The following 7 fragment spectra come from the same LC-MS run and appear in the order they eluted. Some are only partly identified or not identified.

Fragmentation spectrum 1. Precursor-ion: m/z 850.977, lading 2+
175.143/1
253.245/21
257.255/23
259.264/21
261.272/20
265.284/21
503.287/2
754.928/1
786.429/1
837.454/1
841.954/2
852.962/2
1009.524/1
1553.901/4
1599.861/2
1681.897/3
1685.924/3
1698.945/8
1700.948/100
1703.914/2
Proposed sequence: (tmtpro)-GAMSTQQIK(tmtpro)E
Posterior probability: 60%
Next best: none of these - 40%
Fragment annotation: 1553.901: b9 | 1700.948: p

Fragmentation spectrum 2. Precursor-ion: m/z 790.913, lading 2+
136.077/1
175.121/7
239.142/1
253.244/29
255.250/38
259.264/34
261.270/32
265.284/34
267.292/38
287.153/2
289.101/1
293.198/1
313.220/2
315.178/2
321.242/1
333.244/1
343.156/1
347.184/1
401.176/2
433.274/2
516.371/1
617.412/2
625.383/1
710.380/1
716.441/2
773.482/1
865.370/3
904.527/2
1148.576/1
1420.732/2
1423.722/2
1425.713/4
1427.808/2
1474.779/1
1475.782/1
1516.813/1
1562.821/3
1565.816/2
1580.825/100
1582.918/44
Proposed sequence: (tmtpro)-QALVGMC(cam)VNER
Posterior probability: 80%
Next best: none of these - 20%
Fragment annotation: 175.121: y1 | 401.176: y3-NH3 | 433.274: b1 | 773.482: b5 | 865.370: y7 | 904.527: b6 | 1148.576: y10 | 1580.825: p

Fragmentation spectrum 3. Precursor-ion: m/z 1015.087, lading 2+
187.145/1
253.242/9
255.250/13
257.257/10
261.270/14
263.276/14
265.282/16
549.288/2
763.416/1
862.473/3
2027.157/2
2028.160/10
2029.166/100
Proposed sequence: (tmtpro)-EDTIVSSTGALSLK(tmtpro)
Posterior probability: 60%
Next best: none of these - 40%
Fragment annotation: 549.288: b2 | 763.416: b4 | 862.473: b5 | 2029.166: p

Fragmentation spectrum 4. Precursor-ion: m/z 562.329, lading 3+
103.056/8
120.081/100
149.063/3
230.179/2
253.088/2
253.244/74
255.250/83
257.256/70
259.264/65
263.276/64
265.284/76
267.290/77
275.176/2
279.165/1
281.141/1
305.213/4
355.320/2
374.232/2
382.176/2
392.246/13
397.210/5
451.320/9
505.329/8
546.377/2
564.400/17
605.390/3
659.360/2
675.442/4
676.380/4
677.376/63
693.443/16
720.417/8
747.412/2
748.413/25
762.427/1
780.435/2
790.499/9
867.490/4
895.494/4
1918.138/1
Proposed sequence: (tmtpro)-SLGDAFPELK(tmtpro)
Posterior probability: 99%
Fragment annotation: 120.081: imm F | 305.213: whole tag | 392.246: b1 | 451.320: y1 | 505.329: b2 | 564.400: y2 | 659.360: b4-H2O | 675.442: y3-H2O | 677.376: b4 | 693.443: y3 | 720.417: a5 | 748.413: b5 | 790.499: y4 | 867.490: a6 | 895.494: b6

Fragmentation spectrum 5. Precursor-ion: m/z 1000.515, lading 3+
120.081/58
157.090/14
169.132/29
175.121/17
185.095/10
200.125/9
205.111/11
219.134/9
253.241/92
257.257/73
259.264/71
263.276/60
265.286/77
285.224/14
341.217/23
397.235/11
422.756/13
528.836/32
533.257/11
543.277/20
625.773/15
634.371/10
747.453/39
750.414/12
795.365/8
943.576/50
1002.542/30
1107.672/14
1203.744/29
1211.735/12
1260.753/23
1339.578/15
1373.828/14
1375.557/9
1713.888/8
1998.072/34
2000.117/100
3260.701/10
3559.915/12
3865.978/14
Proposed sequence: (tmtpro)-TLDIPVLFGISTTSPEETC(cam)SQMIR
Posterior probability: 90%
Fragment annotation: 120.081: imm F | 175.121: y1 | 625.773: y10++ | 634.371: b3 | 747.453: b4 | 943.576: b6 | 1203.744: b8 | 1260.753: b9 | 1373.828: b10

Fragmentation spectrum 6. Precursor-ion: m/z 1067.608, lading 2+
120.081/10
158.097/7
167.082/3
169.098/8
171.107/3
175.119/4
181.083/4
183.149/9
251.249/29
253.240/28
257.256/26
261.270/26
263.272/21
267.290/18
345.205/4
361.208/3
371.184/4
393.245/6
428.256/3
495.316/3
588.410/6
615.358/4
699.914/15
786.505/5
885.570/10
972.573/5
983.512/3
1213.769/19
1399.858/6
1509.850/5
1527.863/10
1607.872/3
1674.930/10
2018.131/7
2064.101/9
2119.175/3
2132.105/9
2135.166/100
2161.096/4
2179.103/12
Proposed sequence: (tmtpro)-IVAPTVSQINAEFVTQL
Posterior probability: 90%
Fragment annotation: 120.081: imm F | 361.208: y3 | 588.410: b3 | 786.505: b5 | 885.570: b6 | 1213.769: b9 | 1509.850: b12-H2O | 1527.863: b12 | 1674.930: b13

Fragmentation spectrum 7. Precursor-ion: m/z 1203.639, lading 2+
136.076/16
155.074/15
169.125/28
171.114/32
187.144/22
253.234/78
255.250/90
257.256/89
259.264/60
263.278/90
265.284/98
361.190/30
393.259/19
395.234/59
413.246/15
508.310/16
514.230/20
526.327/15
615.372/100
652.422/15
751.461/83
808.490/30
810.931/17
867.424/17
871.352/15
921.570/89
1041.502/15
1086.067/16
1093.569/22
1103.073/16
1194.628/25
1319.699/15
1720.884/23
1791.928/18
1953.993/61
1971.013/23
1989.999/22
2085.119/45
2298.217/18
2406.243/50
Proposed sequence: (tmtpro)-FSLVGIGGQDLNDGNPTLTLA
Posterior probability: 80%
Next best: none of these - 20%
Fragment annotation: 526.327: internal PTLTL | 615.372: y6 | 751.461: b4 | 808.490: b5 | 921.570: b6 | 1194.628: p-H2O++ | 1791.928: b15 | 1989.999: b17 | 2085.119: b18-H2O

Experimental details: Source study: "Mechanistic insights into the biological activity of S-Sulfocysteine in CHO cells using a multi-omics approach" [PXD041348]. Sample source (organism): Cricetulus griseus. The proteins were cleaved with trypsin. The instrument was timsTOF Pro.